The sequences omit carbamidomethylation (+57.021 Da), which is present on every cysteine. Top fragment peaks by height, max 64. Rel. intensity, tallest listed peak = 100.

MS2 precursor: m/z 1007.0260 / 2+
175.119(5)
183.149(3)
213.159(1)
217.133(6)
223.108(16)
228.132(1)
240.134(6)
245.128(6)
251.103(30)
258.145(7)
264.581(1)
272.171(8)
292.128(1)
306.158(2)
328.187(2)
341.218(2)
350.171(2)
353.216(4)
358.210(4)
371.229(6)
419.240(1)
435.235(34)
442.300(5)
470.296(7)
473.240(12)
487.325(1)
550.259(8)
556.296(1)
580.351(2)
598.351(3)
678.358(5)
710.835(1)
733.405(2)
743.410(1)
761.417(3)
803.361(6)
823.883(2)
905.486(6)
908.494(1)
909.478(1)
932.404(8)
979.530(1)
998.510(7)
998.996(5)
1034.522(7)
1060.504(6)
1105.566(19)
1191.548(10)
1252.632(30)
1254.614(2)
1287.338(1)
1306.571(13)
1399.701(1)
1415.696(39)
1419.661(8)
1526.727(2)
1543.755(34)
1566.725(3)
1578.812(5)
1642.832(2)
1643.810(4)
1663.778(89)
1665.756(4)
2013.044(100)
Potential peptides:
#1 KELVQYFAENLKDYPR: very high, 99%
PTMs: none
Calculated monoisotopic mass: 2012.0367 Da
Precursor mass error: +0.4 ppm
Matched intensity: 59%
Bonds covered: 13 of 15
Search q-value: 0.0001
Protein: Acetolactate synthase (ilvB, A0A060HND7)
Organism: Nitrososphaera viennensis
Order not shown by the fragments: K1-E2, N10-L11
Labelled peaks: y1 175.119 | internal LV 213.159 | internal VQ 228.132 | b2-H2O 240.134 | b2 258.145 | y2 272.171 | internal QY 292.128 | internal LVQ 341.218 | b3-H2O 353.216 | b3 371.229 | y3 435.235 | a4 442.300 | b4 470.296 | y4 550.259 | b5-H2O 580.351 | b5 598.351 | y5 678.358 | b6-H2O 743.410 | b6 761.417 | y7 905.486 | b7 908.494 | b8 979.530 | precursor-NH3(2+) 998.510 | y8 1034.522 | y9 1105.566 | y10 1252.632 | y11 1415.696 | y12-NH3 1526.727 | y12 1543.755 | b13 1578.812 | y13 1642.832 | precursor 2013.044

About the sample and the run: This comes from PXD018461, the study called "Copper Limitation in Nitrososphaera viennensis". Material from Nitrososphaera viennensis EN76 was analysed. Biomass filtered, bead-beating lysis, TRIzol protein extraction, methanol/acetone wash, in-solution Lys-C/trypsin digestion, desalting; 0.5 µg peptides on EASY-Spray C18, label-free DDA HCD on Q Exactive Plus. The sample: strain: EN76; material: cells; treatment: copper limitation (TETA chelator); time: 13 days; extract: TRIzol protein extract. Digestion was done with trypsin. These spectra were measured on Q Exactive Plus. Charge deconvolution was applied to those fragments whose charge was readable.